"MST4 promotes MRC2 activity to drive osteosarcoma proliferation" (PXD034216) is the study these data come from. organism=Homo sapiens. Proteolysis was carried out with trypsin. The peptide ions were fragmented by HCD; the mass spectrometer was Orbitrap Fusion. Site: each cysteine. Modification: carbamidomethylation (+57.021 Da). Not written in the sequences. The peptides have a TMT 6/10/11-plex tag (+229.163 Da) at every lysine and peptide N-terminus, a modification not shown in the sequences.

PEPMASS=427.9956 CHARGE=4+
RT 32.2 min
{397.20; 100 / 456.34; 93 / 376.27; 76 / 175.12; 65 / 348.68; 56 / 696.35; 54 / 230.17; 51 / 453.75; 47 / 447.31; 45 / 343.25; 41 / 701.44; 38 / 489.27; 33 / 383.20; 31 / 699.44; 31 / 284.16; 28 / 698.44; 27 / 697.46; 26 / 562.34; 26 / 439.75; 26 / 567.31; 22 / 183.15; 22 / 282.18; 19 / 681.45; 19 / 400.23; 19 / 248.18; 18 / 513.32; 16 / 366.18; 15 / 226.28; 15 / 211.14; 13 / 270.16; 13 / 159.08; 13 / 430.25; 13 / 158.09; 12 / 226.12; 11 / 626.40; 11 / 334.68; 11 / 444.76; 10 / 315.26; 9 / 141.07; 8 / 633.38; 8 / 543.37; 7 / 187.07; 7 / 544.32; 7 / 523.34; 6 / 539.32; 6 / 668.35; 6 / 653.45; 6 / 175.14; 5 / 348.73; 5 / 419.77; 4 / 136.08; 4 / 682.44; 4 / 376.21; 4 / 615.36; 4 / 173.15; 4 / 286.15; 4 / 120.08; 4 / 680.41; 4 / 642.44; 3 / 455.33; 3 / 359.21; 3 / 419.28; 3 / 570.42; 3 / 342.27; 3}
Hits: {"EAHEPLAVADAK": "confident, 99%"}
Modified residues: only the fixed ones; Chemical formula: C70[13C]8H127N17[15N]2O23; Monoisotopic mass: 1707.9561 Da; Explained intensity: 50%; Species: Homo sapiens; Measured neutral mass: 1707.953 Da; Order not shown by the fragments: none
Labelled peaks:
* 397.20 = b5²⁺
* 376.27 = y1
* 348.68 = b4²⁺
* 696.35 = b4
* 230.17 = whole tag
* 453.75 = b6²⁺
* 447.31 = y2
* 489.27 = b7²⁺
* 284.16 = b3²⁺
* 562.34 = y3
* 567.31 = b3
* 183.15 = int(PL-CO)
* 282.18 = int(PLA)
* 211.14 = int(PL)
* 159.08 = int(AD-CO)
* 430.25 = b2
* 633.38 = y4
* 187.07 = int(AD)
* 544.32 = y3-H2O
* 668.35 = a4
* 615.36 = y4-H2O
* 359.21 = b1